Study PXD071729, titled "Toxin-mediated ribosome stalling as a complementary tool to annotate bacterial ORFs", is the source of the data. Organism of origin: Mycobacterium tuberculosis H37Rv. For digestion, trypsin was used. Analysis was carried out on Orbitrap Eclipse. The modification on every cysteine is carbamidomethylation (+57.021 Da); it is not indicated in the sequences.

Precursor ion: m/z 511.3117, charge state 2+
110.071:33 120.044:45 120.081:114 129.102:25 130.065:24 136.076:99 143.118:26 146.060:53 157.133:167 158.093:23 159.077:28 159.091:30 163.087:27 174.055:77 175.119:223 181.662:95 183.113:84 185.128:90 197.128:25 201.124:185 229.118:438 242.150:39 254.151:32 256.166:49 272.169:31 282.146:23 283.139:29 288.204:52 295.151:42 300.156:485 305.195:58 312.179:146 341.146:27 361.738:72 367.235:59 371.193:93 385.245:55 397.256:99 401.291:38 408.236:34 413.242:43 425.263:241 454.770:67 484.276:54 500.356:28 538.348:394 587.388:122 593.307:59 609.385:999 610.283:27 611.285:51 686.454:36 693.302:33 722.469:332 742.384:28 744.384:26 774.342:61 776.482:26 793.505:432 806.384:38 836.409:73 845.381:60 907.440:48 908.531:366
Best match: LDALALLHR, probability 99%
Modified residues: none
Elemental formula: C46H80N14O12
Theoretical neutral mass: 1020.6080 Da
Matched intensity: 75%
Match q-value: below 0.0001
Species: Mycobacterium tuberculosis
Neutral mass: 1020.609 Da
Residues the ladder does not order: none
What each peak is:
110.071	imm. H
157.133	internal AL-CO
158.093	y1-NH3
175.119	y1
185.128	internal AL
201.124	a2
229.118	b2
256.166	internal ALA
282.146	b3-H2O
295.151	y2-NH3
300.156	b3
305.195	y5 2+
312.179	y2
361.738	y6 2+
371.193	internal DALA
385.245	a4
397.256	y7 2+
408.236	y3-NH3
413.242	b4
425.263	y3
454.770	y8 2+
484.276	b5
538.348	y4
609.385	y5
722.469	y6
776.482	y7-NH3
793.505	y7
908.531	y8